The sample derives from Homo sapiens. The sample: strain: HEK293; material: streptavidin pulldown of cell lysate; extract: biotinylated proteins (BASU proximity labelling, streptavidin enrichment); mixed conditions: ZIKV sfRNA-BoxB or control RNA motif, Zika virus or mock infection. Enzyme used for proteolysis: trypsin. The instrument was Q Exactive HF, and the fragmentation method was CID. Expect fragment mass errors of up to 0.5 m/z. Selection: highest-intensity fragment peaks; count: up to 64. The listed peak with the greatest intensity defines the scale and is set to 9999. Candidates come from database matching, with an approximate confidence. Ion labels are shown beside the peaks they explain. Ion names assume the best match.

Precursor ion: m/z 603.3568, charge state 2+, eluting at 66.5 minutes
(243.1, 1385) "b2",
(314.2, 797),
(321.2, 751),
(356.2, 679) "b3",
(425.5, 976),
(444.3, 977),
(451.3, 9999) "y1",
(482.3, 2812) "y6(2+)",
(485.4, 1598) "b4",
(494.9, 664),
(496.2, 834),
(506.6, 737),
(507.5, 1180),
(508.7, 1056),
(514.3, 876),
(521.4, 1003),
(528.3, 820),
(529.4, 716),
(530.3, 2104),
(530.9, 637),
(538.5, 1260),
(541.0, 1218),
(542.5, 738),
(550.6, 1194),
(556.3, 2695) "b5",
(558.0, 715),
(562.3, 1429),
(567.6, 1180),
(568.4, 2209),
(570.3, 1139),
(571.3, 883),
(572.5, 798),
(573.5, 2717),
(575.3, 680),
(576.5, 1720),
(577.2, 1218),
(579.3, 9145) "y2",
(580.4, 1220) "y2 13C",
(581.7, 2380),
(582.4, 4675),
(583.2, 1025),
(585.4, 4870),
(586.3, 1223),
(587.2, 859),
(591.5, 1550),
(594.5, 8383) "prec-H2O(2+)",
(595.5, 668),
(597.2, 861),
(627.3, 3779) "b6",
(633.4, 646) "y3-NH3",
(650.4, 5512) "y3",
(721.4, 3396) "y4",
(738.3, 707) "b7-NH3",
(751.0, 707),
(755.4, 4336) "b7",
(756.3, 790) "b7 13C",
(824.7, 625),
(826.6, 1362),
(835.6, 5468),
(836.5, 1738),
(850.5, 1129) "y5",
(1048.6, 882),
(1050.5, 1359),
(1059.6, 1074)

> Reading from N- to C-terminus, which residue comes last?
Lysine, symbol K.

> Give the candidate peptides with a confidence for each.
LELEAAQK(tmtpro) [almost certain, 99%]